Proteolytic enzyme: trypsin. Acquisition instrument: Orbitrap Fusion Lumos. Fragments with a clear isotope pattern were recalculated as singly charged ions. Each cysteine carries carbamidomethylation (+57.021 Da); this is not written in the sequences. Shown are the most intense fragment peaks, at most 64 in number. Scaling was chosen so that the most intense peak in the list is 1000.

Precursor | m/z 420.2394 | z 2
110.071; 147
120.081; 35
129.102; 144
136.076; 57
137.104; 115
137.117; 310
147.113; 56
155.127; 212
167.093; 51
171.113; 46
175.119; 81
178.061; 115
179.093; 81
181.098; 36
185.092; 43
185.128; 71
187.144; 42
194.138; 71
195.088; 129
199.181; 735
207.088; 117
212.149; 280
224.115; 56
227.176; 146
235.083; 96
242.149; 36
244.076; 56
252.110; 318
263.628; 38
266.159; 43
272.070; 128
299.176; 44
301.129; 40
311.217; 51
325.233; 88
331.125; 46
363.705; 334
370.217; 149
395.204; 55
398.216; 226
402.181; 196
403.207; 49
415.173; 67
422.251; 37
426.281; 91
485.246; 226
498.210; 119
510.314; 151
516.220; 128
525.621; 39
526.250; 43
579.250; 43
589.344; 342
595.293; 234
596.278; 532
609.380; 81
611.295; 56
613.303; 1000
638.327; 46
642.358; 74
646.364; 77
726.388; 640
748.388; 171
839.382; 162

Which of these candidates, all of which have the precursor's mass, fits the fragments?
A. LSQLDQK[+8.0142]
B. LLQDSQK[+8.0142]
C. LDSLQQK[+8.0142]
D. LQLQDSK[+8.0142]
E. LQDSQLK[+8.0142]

Candidate B. b and y ion matches: 3 for A, 6 for B, 2 for C, 4 for D and 3 for E.

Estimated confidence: confident
Assigned peaks:
- 155.127: y1+
- 370.217: y3+
- 485.246: y4+
- 613.303: y5+
- 726.388: y6+
- 227.176: b2+
- 137.117: y1-H2O+
- 266.159: y2-NH3+
- 595.293: y5-H2O+
- 596.278: y5-NH3+
- 199.181: a2+
- 242.149: internal LQ
- 331.125: internal QDS